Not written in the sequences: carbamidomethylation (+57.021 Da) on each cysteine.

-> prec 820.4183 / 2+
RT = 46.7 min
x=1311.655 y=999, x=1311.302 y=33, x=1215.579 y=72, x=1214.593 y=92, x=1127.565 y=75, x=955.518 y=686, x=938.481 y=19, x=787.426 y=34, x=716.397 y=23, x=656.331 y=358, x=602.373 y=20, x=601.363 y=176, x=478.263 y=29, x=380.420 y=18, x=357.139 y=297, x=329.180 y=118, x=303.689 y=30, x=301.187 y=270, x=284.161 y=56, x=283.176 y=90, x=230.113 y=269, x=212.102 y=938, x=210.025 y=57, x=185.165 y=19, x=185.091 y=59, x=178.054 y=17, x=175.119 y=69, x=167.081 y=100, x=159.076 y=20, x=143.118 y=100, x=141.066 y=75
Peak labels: {"1311.66": "y13", "212.10": "b3-H2O", "955.52": "y9", "656.33": "y13(2+)", "357.14": "int. PSGD", "301.19": "a4", "230.11": "b3", "601.36": "y5", "329.18": "b4", "167.08": "int. PS-H2O", "1214.59": "y12", "1127.57": "y11", "141.07": "b2-H2O", "175.12": "y1", "185.09": "int. PS", "284.16": "int. VPS", "787.43": "y7", "478.26": "y9(2+)", "716.40": "y6", "159.08": "b2", "938.48": "y9-NH3"}
Suggested sequence: GTAVPSGDPAADALIER, almost certain, 99%
Mods: none; Theoretical neutral mass: 1638.8213 Da; Share of listed intensity explained: 91%; Source protein: Uncharacterized protein (RAM_39685, A0A9R0UCU5); Stretches of unproven order: G1-T2, G7-D8, P9-A10, A13-E16

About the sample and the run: organism=Amycolatopsis mediterranei S699. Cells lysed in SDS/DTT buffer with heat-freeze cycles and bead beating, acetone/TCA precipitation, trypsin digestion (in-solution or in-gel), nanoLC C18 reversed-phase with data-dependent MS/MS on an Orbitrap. Experimental condition: material: cells. Proteolytic enzyme: trypsin. Instrument for these spectra: Q Exactive.